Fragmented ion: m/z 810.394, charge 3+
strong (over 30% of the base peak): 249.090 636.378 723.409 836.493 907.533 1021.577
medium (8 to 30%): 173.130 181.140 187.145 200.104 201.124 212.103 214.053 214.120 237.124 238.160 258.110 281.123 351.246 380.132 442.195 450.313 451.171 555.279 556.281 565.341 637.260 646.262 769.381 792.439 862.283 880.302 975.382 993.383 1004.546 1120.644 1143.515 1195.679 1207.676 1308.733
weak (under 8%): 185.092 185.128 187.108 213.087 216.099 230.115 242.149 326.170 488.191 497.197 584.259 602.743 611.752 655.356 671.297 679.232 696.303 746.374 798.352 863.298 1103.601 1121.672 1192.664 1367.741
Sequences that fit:
1. TM[+15.9949]MAC[+125.0477]GGSIQTSVNALSADVLGR[+6.0201] [85%]
From protein: T-complex protein 1 subunit eta (CCT7, Q99832); Protein positions: 322-344; Observed mass: 2428.160 Da
Assigned peaks:
173.130	internal-SI-CO
181.140	y1
185.092	b2-CH4SO
185.128	internal-AL
187.108	internal-SV
201.124	internal-SI
212.103	internal-QT-H2O
214.120	internal-VN
230.115	internal-QT
238.160	y2
242.149	internal-IQ
249.090	b2
351.246	y3
380.132	b3
450.313	y4
451.171	b4
565.341	y5
636.378	y6
679.232	b5
723.409	y7
836.493	y8
862.283	b8-H2O
880.302	b8
907.533	y9
975.382	b9-H2O
993.383	b9
1004.546	y10-NH3
1021.577	y10
1120.644	y11
1207.676	y12
1308.733	y13

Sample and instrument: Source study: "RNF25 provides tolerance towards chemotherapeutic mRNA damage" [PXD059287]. Material from Homo sapiens was analysed. Recorded for this sample: strain: HAP1; material: cells; dose: 5 µM; time: 4 hours; extract: diGly (ubiquitin remnant) peptide enrichment. Protein digestion was performed with trypsin. The mass spectrometer used was Q Exactive Plus, with HCD as the fragmentation method.